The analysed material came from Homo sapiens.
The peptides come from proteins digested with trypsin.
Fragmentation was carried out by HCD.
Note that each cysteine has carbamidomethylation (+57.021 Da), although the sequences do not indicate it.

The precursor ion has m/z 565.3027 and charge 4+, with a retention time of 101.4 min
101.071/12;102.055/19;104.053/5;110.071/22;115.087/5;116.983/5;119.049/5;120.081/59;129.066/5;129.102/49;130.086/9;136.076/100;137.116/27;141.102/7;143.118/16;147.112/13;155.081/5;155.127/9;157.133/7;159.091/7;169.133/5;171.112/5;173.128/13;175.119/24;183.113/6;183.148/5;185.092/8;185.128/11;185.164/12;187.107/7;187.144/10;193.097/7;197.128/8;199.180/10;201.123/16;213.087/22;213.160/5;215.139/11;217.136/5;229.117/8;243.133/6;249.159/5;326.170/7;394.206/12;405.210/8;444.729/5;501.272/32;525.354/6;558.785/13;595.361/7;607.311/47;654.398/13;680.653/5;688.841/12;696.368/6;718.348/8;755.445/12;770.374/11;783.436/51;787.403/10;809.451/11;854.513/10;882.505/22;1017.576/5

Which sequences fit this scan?
LRAALEEVYPDLTPEETRR (confidence 0.99)

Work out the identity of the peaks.
* 102.055 = immonium E
* 136.076 = immonium Y
* 157.133 = AL-CO internal
* 175.119 = y1
* 185.092 = PD-CO internal
* 185.128 = AL internal
* 187.144 = LT-CO internal
* 197.128 = LT-H2O internal
* 201.123 = EV-CO internal
* 213.087 = PD internal
* 215.139 = LT internal
* 229.117 = EV internal
* 243.133 = LE internal
* 326.170 = PDL internal
* 394.206 = y6^2
* 405.210 = y10^3
* 444.729 = y7^2
* 501.272 = y8^2
* 525.354 = b5
* 558.785 = y9^2
* 607.311 = y10^2
* 654.398 = b6
* 688.841 = y11^2
* 755.445 = a7
* 770.374 = y6-NH3
* 783.436 = b7
* 787.403 = y6
* 854.513 = a8
* 882.505 = b8

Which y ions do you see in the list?
y1, y6, y7, y8, y9, y10 and y11.

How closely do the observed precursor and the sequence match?
From the calculated m/z, 565.2998, an error of +5.1 ppm follows.

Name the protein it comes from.
5'-3' exoribonuclease 2 (XRN2, Q9H0D6), residues 658 to 676.